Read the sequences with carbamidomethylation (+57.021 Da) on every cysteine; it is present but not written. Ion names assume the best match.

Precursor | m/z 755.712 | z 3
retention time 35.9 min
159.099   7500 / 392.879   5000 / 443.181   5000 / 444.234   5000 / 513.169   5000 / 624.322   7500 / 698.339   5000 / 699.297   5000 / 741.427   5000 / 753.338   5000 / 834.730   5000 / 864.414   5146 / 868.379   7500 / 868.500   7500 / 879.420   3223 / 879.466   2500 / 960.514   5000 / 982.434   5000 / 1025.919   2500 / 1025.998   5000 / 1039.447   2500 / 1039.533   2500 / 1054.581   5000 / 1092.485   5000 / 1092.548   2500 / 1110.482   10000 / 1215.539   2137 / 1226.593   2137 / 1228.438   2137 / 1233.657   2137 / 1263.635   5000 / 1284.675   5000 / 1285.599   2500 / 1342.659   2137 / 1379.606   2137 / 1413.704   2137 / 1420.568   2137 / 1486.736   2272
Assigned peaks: [(624.322, "y5"), (753.338, "y6 +E"), (868.379, "y7 +D"), (868.500, "b8"), (1054.581, "b9 +W"), (1284.675, "b11 +TE"), (1092.485, "y9-H2O"), (1379.606, "y11-H2O"), (1025.998, "y17-H2O(2+)")]
Likeliest peptide: VPPVAIQYWTELDENSTFR
Match confidence: 90%
Molecular formula: C104H153N25O32; Monoisotopic mass: 2264.1113 Da; Cleavages seen: 6 of 18; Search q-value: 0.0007; Order not fixed by the main ion series: V1-Y8, T10-E11, N15-R19

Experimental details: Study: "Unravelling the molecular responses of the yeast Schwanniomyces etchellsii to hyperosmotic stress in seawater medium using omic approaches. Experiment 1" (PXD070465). The sample: organism: Schwanniomyces etchellsii; strain: CECT 11406; material: yeast cells. Protease: trypsin. The experiment used TripleTOF 6600+ as its mass spectrometer.